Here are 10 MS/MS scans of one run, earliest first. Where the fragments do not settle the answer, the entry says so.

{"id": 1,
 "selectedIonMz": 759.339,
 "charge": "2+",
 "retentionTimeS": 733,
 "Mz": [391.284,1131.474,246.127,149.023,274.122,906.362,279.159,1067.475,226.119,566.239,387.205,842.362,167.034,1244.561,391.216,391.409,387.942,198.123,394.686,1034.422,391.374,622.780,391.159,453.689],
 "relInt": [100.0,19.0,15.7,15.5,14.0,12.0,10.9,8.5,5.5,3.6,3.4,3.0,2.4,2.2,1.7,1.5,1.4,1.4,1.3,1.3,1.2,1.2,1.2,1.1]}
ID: C[Carbamidomethyl]ILPQPEDM[Oxidation]NER - leaning, 80% / anything else - doubtful, 20%
Ion assignments:
906.362  y7
453.689  y7^2+
1034.422  y8
1131.474  y9
566.239  y9^2+
1244.561  y10
622.780  y10^2+
274.122  b2
387.205  b3
842.362  y7-CH4SO
1067.475  y9-CH4SO
246.127  a2

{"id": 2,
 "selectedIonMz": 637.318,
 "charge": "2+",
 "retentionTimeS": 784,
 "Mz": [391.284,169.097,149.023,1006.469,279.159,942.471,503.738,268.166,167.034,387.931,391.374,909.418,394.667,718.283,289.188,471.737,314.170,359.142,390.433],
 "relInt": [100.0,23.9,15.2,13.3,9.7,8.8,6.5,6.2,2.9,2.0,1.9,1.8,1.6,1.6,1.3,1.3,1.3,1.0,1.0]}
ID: PAVPNMM[Oxidation]IDAAK - tentative, 50% / PAVPNM[Oxidation]MIDAAK - tentative, 40%
From protein: Protein diaphanous homolog 1 (DIAPH1, O60610) | Organism: Homo sapiens
Ion assignments (best match):
289.188  y3
909.418  y8
1006.469  y9
503.738  y9^2+
169.097  b2
268.166  b3
942.471  y9-CH4SO
471.737  y9-CH4SO^2+

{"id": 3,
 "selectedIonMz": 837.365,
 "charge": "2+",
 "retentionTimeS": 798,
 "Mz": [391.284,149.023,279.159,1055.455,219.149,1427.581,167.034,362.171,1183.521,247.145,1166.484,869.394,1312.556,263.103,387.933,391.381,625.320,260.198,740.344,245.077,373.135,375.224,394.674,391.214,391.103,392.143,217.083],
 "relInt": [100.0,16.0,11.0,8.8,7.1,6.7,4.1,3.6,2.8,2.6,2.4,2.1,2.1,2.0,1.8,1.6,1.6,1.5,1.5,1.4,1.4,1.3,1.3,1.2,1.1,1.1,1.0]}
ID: VFDEQGEEDSYDLK - confident, 99%
Mods: none | From protein: Protein diaphanous homolog 1 (DIAPH1, O60610) | Organism: Homo sapiens | Specificity: one end was not made by the enzyme
Ion assignments:
260.198  y2
375.224  y3
625.320  y5
740.344  y6
869.394  y7
1055.455  y9
1183.521  y10
1312.556  y11
1427.581  y12
247.145  b2
362.171  b3
1166.484  y10-NH3
219.149  a2
373.135  DEQ internal
392.143  FDE internal

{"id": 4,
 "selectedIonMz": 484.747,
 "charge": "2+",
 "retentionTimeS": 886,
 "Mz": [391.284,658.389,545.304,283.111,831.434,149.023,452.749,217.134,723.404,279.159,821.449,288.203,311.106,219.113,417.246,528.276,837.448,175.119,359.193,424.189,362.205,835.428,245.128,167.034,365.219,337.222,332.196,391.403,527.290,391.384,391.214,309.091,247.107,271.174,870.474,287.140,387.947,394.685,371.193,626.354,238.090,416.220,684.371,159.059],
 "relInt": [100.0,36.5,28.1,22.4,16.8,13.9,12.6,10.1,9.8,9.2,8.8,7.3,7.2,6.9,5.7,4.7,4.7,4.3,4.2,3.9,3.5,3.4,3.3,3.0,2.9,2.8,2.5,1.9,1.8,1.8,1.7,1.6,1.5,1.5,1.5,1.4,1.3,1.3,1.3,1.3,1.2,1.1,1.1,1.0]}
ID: M[Oxidation]YIQELR - confident, 99%
Mods: oxidation on M1 | From protein: Protein diaphanous homolog 1 (DIAPH1, O60610) | Organism: Homo sapiens | Specificity: one end was not made by the enzyme
Ion assignments:
175.119  y1
288.203  y2
417.246  y3
545.304  y4
658.389  y5
821.449  y6
311.106  b2
424.189  b3
271.174  y2-NH3
527.290  y4-H2O
528.276  y4-NH3
247.107  b2-CH4SO
283.111  a2
452.749  precursor-CH4SO^2+
371.193  IQE internal

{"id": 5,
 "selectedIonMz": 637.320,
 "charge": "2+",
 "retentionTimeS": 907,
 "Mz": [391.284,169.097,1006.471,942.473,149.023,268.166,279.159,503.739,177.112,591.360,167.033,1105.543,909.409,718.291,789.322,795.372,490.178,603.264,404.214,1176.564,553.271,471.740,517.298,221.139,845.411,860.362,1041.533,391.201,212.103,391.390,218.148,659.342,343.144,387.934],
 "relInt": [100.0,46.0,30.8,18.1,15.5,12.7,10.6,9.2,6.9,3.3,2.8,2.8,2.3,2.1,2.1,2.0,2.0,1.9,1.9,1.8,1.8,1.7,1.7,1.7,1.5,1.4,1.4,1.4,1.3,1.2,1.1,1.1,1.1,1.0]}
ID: PAVPNMM[Oxidation]IDAAK - tentative, 50% / PAVPNM[Oxidation]MIDAAK - tentative, 50%
From protein: Protein diaphanous homolog 1 (DIAPH1, O60610) | Organism: Homo sapiens
Ion assignments (best match):
218.148  y2
404.214  y4
517.298  y5
795.372  y7
909.409  y8
1006.471  y9
503.739  y9^2+
1105.543  y10
553.271  y10^2+
1176.564  y11
169.097  b2
268.166  b3
942.473  y9-CH4SO
471.740  y9-CH4SO^2+
1041.533  y10-CH4SO
343.144  PNM internal
490.178  PNMM[Oxidation] internal
603.264  PNMM[Oxidation]I internal
718.291  PNMM[Oxidation]ID internal

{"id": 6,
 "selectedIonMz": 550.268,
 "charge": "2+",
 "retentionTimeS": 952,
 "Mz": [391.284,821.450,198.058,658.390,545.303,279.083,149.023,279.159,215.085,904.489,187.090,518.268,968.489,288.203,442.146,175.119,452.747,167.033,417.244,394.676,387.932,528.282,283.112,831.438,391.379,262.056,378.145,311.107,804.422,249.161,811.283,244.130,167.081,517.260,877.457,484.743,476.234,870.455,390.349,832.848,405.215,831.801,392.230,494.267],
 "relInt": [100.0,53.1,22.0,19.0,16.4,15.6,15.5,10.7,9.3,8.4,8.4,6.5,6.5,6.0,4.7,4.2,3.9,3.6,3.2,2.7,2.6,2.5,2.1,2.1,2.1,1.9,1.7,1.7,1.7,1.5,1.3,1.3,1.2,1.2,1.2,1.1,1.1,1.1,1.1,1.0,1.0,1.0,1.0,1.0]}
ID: MM[Oxidation]YIQELR - confident, 99%
Mods: oxidation on M2 | From protein: Protein diaphanous homolog 1 (DIAPH1, O60610) | Organism: Homo sapiens | Specificity: one end was not made by the enzyme
Ion assignments:
175.119  y1
288.203  y2
417.244  y3
545.303  y4
658.390  y5
821.450  y6
968.489  y7
484.743  y7^2+
279.083  b2
442.146  b3
528.282  y4-NH3
804.422  y6-NH3
904.489  y7-CH4SO
452.747  y7-CH4SO^2+
476.234  y7-NH3^2+
215.085  b2-CH4SO
378.145  b3-CH4SO
518.268  precursor-CH4SO^2+
405.215  YIQ internal

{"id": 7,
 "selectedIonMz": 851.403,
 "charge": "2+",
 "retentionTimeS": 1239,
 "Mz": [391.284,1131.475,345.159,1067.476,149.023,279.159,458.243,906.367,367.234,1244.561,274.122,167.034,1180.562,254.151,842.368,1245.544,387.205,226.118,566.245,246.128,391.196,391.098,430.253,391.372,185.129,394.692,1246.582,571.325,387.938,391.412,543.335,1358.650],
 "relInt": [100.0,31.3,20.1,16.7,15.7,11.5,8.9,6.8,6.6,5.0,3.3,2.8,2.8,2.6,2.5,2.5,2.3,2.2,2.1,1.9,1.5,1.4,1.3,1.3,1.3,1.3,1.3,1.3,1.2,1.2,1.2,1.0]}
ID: ALC[Carbamidomethyl]ILPQPEDM[Oxidation]NER - leaning, 80% / anything else - doubtful, 20%
Ion assignments:
906.367  y7
1131.475  y9
566.245  y9^2+
1244.561  y10
185.129  b2
345.159  b3
458.243  b4
571.325  b5
842.368  y7-CH4SO
1067.476  y9-CH4SO
1180.562  y10-CH4SO
543.335  a5
387.205  LC[Carbamidomethyl]I internal

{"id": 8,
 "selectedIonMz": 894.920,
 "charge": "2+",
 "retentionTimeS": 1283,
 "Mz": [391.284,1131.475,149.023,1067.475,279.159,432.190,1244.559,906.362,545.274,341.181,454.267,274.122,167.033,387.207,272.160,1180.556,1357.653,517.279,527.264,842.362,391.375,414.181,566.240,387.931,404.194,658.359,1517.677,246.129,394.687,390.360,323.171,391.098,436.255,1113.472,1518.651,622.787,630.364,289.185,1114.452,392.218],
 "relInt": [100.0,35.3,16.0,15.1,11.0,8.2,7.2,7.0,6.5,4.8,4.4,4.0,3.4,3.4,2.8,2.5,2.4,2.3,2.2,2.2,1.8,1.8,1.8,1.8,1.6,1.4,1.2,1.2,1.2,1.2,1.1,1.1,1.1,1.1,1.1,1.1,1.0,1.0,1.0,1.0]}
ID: SALC[Carbamidomethyl]ILPQPEDM[Oxidation]NER - fairly confident, 85% / anything else - doubtful, 15%
Mods: carbamidomethylation on C4 and oxidation on M12 | From protein: Protein diaphanous homolog 1 (DIAPH1, O60610) | Organism: Homo sapiens | Specificity: one end was not made by the enzyme
Ion assignments:
906.362  y7
1131.475  y9
566.240  y9^2+
1244.559  y10
622.787  y10^2+
1357.653  y11
1517.677  y12
272.160  b3
432.190  b4
545.274  b5
658.359  b6
842.362  y7-CH4SO
1067.475  y9-CH4SO
1113.472  y9-H2O
1114.452  y9-NH3
1180.556  y10-CH4SO
414.181  b4-H2O
527.264  b5-H2O
404.194  a4
517.279  a5
630.364  a6
323.171  PQP internal
387.207  LC[Carbamidomethyl]I internal
436.255  LPQP internal

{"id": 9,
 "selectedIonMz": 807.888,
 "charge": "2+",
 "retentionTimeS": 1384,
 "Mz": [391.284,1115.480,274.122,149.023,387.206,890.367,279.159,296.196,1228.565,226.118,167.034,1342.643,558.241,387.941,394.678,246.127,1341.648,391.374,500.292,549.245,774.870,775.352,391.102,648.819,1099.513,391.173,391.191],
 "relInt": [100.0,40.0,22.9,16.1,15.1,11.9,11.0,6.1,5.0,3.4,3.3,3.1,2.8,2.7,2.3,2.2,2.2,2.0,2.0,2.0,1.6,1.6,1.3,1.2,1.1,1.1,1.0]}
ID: LC[Carbamidomethyl]ILPQPEDMNER - fairly confident, 85% / anything else - doubtful, 15%
Mods: carbamidomethylation on C2 | From protein: Protein diaphanous homolog 1 (DIAPH1, O60610) | Organism: Homo sapiens | Specificity: one end was not made by the enzyme
Ion assignments:
549.245  y4
890.367  y7
1115.480  y9
558.241  y9^2+
1228.565  y10
1341.648  y11
274.122  b2
387.206  b3
500.292  b4
246.127  a2
226.118  PQ internal
1342.643  y11 13C

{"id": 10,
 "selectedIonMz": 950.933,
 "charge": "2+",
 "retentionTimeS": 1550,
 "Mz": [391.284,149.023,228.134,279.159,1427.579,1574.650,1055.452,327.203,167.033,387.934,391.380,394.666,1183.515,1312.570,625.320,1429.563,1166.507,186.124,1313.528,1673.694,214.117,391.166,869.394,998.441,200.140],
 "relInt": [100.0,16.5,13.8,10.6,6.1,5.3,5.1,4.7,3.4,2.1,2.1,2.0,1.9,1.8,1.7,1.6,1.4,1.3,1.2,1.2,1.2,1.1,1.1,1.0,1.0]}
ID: LNVFDEQGEEDSYDLK - fairly confident, 90%
Mods: none | From protein: Protein diaphanous homolog 1 (DIAPH1, O60610) | Organism: Homo sapiens | Specificity: one end was not made by the enzyme
Ion assignments:
625.320  y5
869.394  y7
998.441  y8
1055.452  y9
1183.515  y10
1312.570  y11
1427.579  y12
1574.650  y13
228.134  b2
327.203  b3
200.140  a2

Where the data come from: The biological material was derived from Homo sapiens. Experimental condition: material: recombinant DIAPH1 DID-DAD protein complex; treatment: cross-linker BS3 (bis(sulfosuccinimidyl)suberate); extract: SDS-PAGE band, in-gel trypsin digest. Protease for the digest: trypsin. Data were collected with HCD fragmentation on LTQ Orbitrap Velos.